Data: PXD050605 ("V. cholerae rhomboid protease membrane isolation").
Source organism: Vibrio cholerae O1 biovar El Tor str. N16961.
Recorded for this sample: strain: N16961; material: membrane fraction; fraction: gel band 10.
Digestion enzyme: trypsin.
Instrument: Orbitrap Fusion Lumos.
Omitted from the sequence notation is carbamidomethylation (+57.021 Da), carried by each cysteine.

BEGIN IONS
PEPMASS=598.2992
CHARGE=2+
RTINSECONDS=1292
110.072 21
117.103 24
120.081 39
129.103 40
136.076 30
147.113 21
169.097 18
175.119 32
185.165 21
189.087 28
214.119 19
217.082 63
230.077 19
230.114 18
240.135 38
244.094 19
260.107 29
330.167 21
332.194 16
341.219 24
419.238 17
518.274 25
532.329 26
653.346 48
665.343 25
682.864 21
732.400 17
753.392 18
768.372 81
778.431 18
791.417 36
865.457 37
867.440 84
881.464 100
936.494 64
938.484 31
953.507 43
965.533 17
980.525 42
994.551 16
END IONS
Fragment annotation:
147.113  y1 +K
332.194  y3 +QG
518.274  y4 +W
665.343  y5 +F
778.431  y6 +L
865.457  y7 +S
936.494  y8 +A
260.107  b2 +VC
129.103  y1-H2O
120.081  immonium F
Candidate: VCASLFWQGK (99%)
Modified residues: only the fixed ones
Cleavages seen: 7 of 9
From protein: Iron-sulfur cluster carrier protein (VC_1037, Q9KT68)
Species: Vibrio cholerae
Measured neutral mass: 1194.584 Da
Order not fixed by the main ion series: V1-C2, Q8-G9